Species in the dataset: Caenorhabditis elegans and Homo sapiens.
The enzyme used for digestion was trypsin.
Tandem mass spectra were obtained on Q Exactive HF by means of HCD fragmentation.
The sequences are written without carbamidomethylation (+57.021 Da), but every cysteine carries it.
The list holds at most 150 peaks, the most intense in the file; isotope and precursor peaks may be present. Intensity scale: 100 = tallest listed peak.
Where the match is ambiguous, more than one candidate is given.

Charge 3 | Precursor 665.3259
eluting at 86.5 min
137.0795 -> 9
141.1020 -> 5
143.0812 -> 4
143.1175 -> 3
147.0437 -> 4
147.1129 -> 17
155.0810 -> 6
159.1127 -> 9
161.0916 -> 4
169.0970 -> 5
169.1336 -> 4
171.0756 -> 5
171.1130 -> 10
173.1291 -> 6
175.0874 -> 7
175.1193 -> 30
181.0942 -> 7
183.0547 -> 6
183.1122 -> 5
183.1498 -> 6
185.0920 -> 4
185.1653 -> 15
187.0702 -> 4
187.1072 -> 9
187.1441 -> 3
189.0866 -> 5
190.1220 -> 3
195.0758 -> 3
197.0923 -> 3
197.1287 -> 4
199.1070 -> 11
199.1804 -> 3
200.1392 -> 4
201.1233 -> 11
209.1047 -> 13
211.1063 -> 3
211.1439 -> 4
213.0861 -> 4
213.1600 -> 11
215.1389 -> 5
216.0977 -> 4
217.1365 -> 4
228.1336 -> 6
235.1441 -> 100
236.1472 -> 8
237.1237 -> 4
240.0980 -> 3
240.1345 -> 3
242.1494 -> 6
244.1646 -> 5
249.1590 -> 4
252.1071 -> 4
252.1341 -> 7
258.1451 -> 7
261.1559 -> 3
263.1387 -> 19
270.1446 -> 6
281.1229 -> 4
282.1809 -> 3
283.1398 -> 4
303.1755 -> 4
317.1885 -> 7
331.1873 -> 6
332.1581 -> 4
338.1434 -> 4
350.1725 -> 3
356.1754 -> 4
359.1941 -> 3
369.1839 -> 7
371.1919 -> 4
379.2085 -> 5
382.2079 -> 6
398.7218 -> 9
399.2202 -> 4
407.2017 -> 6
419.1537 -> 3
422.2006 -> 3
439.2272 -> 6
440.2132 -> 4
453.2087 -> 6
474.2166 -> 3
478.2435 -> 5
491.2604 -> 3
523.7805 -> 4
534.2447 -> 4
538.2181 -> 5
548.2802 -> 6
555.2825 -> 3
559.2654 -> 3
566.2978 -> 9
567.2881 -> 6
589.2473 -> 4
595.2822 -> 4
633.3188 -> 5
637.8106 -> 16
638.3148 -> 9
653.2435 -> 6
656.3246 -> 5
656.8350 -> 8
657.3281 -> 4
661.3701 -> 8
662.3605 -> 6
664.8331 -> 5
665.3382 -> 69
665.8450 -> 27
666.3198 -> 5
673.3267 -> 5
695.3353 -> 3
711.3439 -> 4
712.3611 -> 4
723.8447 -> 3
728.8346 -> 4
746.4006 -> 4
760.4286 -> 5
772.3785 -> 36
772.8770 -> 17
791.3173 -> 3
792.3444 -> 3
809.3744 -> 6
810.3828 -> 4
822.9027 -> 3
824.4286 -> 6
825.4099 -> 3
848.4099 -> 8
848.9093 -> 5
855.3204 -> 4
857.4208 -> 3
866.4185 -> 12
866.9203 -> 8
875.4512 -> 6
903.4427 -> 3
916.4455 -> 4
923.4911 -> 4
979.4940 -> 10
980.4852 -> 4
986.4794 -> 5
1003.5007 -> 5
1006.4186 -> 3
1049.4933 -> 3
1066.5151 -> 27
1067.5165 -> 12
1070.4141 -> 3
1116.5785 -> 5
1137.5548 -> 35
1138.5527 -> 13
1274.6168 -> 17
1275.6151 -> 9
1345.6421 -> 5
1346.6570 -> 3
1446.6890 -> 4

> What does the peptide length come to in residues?
18 amino acid residues.

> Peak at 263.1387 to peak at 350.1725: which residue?
The two peaks differ by 87.0338; this matches serine (S), residue mass 87.0320.

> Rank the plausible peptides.
YVSTPTAHASGLNELYDR (99%)

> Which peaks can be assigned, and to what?
ion	m/z
internal-GL-CO	143.1175
internal-VS-CO	159.1127
internal-ST-CO	161.0916
internal-VS-H2O	169.0970
internal-ST-H2O	171.0756
internal-GL	171.1130
y1	175.1193
internal-VS	187.1072
internal-ST	189.0866
internal-TP	199.1070
internal-LN-CO	200.1392
internal-AH	209.1047
internal-ASG	216.0977
internal-LN	228.1336
a2	235.1441
a2 isotope	236.1472
internal-SGL-H2O	240.1345
internal-PTA-H2O	252.1341
internal-SGL	258.1451
b2	263.1387
internal-PTA	270.1446
b3-H2O	332.1581
b3	350.1725
internal-TPTA	371.1919
internal-PTAH	407.2017
y3	453.2087
internal-PTAHA	478.2435
b5	548.2802
y4	566.2978
y11++	637.8106
y11++ isotope	638.3148
y12++	673.3267
y5	695.3353
y13++	723.8447
y14++	772.3785
y14++ isotope	772.8770
y6-NH3	792.3444
y6	809.3744
y6 isotope	810.3828
y15++	822.9027
b8	857.4208
y16++	866.4185
y16++ isotope	866.9203
y8	979.4940
y9-NH3	1049.4933
y9	1066.5151
y9 isotope	1067.5165
y10	1137.5548
y10 isotope	1138.5527
y11	1274.6168
y11 isotope	1275.6151
y12	1345.6421
y12 isotope	1346.6570
y13	1446.6890